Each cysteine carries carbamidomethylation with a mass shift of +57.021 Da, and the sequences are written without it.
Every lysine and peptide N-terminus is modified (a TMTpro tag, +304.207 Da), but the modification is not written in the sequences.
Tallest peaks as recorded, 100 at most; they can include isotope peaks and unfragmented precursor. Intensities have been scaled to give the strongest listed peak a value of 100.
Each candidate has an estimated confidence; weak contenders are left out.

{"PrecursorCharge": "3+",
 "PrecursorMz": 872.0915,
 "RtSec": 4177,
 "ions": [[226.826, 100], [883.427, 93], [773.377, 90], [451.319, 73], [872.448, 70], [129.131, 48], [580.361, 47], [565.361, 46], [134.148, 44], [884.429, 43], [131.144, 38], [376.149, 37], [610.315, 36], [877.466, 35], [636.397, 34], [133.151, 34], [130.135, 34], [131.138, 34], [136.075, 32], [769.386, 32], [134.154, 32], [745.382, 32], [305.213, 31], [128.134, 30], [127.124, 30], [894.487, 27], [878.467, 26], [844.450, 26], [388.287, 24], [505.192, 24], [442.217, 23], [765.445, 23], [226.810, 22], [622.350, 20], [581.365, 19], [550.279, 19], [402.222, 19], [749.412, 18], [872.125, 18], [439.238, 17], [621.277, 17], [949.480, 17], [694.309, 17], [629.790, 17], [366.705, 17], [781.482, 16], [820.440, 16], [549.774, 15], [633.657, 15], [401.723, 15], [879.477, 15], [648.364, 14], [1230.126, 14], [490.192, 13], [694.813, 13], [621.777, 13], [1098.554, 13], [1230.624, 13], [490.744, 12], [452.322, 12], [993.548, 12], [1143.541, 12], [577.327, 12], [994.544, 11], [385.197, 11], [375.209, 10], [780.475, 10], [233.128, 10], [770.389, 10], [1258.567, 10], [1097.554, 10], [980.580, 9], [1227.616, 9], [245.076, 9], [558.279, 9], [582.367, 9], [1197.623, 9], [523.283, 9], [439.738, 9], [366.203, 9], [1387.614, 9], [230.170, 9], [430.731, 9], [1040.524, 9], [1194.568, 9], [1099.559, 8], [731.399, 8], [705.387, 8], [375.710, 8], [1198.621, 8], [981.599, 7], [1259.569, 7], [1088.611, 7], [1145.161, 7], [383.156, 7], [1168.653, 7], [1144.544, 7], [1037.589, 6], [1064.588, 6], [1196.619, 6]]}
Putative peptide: W(diox)VM(ox)NPYDEYAVEEANK (confidence 0.90)
PTMs: dioxidation on W1 and oxidation on M3
Formula: C104[13C]14H174N22[15N]4O38S
Bonds covered: 14 of 15
Protein match: Electron transfer flavoprotein subunit beta (etfB, Q6MRQ2)
Taxon: Bdellovibrio bacteriovorus
Order not shown by the fragments: P5-Y6
Peak identities:
y1: 451.319
y2: 565.361
y3: 636.397
y4: 765.445
y5: 894.487
y6: 993.548
y7: 1064.588
b1: 523.283
b2: 622.350
b3: 769.386
b4: 883.427
b6: 1143.541
b7: 1258.567
b8: 1387.614
b3-CH4SO: 705.387
b7-CH4SO: 1194.568
internal PYD: 376.149
internal NPYD: 490.192
internal PYDE: 505.192
imm. Y: 136.075
tag ion: 305.213
tag reporter: 127.124
tag reporter: 128.134
tag reporter: 129.131
tag reporter: 130.135
tag reporter: 131.138
tag reporter: 131.144
tag reporter: 133.151
tag reporter: 134.148
tag reporter: 134.154
y1 M+1: 452.322
b3 M+1: 770.389
b4 M+1: 884.429
y6 M+1: 994.544
b6 M+1: 1144.544
b7 M+1: 1259.569

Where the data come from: The protease used was trypsin. Acquired on Orbitrap Fusion Lumos.